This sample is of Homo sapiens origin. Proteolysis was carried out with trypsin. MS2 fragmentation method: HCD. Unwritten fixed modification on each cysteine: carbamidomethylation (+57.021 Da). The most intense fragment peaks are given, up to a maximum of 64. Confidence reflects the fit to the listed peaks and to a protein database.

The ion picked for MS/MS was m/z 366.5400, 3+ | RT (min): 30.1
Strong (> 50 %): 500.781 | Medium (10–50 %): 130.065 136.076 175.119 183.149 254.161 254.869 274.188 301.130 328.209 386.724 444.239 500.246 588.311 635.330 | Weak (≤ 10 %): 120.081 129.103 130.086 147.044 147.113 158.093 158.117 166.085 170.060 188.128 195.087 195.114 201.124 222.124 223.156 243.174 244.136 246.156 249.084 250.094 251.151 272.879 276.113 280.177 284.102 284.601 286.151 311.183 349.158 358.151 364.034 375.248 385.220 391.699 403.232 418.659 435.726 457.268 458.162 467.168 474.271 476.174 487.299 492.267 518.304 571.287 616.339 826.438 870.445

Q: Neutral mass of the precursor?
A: 1096.598 Da [(m/z − 1.00728) × 3].

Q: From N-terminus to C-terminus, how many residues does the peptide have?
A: Residues: 9.

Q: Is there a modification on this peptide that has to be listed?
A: Nope.

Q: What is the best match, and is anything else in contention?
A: PLDREQIAR
Confidence in the match: high
Close rivals: -

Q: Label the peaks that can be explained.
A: 175.119 -> y1 +R, 246.156 -> y2 +A, 487.299 -> y4 +QI, 616.339 -> y5 +E, 386.724 -> y6(2+) +R, 444.239 -> y7(2+) +D, 500.781 -> y8(2+) +L, 158.093 -> y1-NH3, 870.445 -> y7-NH3, 435.726 -> y7-NH3(2+), 492.267 -> y8-NH3(2+), 183.149 -> a2, 385.220 -> internal LDR

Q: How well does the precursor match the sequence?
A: The calculated m/z is 366.5402, so the error is -0.7 ppm.

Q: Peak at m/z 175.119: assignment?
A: Peak at m/z 175.119, assigned y1: the last residue (R), charge 1+.